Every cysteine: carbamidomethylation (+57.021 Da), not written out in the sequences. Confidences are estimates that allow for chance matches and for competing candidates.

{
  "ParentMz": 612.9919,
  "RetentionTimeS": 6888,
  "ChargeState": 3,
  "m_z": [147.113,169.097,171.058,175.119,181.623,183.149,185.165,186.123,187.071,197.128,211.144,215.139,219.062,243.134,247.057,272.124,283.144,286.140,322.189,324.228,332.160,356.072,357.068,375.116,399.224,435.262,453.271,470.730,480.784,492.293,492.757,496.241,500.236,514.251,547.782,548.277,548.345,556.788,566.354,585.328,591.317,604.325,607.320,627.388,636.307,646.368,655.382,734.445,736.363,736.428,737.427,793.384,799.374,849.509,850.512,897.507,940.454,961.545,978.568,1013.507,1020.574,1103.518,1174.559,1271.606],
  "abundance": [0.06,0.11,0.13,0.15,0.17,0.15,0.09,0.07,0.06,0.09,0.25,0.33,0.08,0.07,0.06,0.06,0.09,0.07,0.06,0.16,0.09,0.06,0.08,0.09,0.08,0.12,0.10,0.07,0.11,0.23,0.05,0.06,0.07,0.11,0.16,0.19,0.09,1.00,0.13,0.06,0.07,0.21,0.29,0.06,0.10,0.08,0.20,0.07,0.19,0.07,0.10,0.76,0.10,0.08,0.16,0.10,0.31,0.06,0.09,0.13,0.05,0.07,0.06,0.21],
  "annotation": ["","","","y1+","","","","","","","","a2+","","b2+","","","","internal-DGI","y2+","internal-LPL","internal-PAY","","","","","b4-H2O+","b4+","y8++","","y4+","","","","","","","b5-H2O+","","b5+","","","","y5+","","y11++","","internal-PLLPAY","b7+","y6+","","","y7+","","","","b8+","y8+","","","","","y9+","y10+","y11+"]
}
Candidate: ELPLLPAYFGEDGIFR, 99%
Modified residues: none | Molecular formula: C88H129N19O24 | Cleavages seen: 12 of 15 | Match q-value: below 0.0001 | Neutral mass: 1835.954 Da | Residues the ladder does not order: E1-L2, P3-L4, G13-I14

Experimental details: Material from Cricetulus griseus was analysed. Digestion was done with trypsin. Spectra were acquired by HCD fragmentation; the instrument was Orbitrap Eclipse.